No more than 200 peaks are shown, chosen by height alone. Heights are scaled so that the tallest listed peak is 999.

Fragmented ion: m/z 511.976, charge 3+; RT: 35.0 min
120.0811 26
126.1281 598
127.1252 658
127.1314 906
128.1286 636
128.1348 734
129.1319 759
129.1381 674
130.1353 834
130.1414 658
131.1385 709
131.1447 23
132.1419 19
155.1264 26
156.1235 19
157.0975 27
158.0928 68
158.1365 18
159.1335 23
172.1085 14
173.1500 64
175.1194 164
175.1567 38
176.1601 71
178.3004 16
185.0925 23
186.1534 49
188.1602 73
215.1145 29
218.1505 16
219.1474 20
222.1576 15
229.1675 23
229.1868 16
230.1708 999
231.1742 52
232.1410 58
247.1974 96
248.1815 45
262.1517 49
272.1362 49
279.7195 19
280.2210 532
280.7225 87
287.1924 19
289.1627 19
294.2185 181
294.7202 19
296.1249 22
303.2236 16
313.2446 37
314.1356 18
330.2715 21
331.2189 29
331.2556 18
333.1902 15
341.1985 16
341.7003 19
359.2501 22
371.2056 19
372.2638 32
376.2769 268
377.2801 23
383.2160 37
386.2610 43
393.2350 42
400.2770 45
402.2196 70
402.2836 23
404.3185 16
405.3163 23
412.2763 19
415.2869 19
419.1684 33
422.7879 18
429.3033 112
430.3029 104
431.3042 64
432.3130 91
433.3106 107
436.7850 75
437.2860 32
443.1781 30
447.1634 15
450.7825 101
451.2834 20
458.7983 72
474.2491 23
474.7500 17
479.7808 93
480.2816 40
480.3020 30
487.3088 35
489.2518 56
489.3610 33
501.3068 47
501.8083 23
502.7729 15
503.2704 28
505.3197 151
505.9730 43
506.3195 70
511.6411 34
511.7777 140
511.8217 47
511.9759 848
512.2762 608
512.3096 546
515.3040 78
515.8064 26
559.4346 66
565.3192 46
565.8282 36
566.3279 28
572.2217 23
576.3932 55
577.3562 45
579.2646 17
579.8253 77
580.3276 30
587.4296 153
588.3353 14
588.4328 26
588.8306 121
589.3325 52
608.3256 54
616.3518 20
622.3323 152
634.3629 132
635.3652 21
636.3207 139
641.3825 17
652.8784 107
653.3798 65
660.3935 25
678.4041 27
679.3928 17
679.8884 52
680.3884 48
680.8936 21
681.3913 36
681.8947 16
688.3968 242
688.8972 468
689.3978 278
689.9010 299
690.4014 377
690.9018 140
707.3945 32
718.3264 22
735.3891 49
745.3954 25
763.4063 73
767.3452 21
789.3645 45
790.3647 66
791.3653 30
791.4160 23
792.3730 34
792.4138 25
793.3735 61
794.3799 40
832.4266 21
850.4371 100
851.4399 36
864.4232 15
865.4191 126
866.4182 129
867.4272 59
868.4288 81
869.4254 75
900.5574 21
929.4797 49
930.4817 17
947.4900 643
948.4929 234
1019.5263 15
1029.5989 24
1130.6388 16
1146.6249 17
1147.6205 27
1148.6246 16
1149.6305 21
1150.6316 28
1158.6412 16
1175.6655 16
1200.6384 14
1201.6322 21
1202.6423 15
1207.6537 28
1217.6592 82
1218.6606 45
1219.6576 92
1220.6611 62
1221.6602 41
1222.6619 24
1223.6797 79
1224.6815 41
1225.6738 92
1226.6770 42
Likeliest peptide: [TMT6plex]-K[TMT6plex]PSEEEK[TMT6plex], probability 99%
Modified residues: a TMT 6/10/11-plex tag on the N-terminus, a TMT 6/10/11-plex tag on K1 and a TMT 6/10/11-plex tag on K7
Calculated monoisotopic mass: 1532.9019 Da
Explained intensity: 58%
Cleavages seen: 6 of 6
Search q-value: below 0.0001
From protein: Protein piccolo (Pclo, Q9QYX7)
Location: 1147-1153
Organism: Mus musculus
Neutral mass: 1532.906 Da
Assignments:
376.2769	y1
505.3197	y2
634.3629	y3
763.4063	y4
850.4371	y5
947.4900	y6
474.2491	y6^2+
587.4296	b1
294.2185	b1^2+
386.2610	b3^2+
900.5574	b4
450.7825	b4^2+
1029.5989	b5
515.3040	b5^2+
1158.6412	b6
579.8253	b6^2+
359.2501	y1-NH3
487.3088	y2-H2O
616.3518	y3-H2O
745.3954	y4-H2O
832.4266	y5-H2O
929.4797	y6-H2O
559.4346	a1
505.9730	parent-H2O^3+
511.9759	parent^3+
296.1249	int PSE-H2O
314.1356	int PSE
443.1781	int PSEE
572.2217	int PSEEE
230.1708	intact tag
126.1281	reporter
127.1252	reporter
127.1314	reporter
128.1286	reporter
128.1348	reporter
129.1319	reporter
129.1381	reporter
130.1353	reporter
130.1414	reporter
131.1385	reporter
131.1447	reporter
132.1419	reporter M+1
231.1742	intact tag M+1
294.7202	b1^2+ M+1
377.2801	y1 M+1
451.2834	b4^2+ M+1
474.7500	y6^2+ M+1
506.3195	y2 M+1
512.3096	parent^3+ M+1
515.8064	b5^2+ M+1
580.3276	b6^2+ M+1
588.4328	b1 M+1
635.3652	y3 M+1
851.4399	y5 M+1
930.4817	y6-H2O M+1
948.4929	y6 M+1
Apparently also in the isolation window: [TMT6plex]-GDSFVGGR, 2+, precursor 512.28. Ions: y1 175.1194, y2 232.1410, y3 289.1627, b2 402.2196, b3 489.2518, y6 622.3323, b4 636.3207, b5 735.3891, b6 792.4138

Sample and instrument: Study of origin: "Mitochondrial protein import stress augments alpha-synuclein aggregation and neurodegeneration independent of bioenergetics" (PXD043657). Sample source (organism): Mus musculus. Conditions of this sample: material: spinal cord, Triton X-100 insoluble fraction; extract: 0.5% Triton X-100 insoluble fraction. Digestion was done with trypsin. The data come from Orbitrap Fusion Lumos.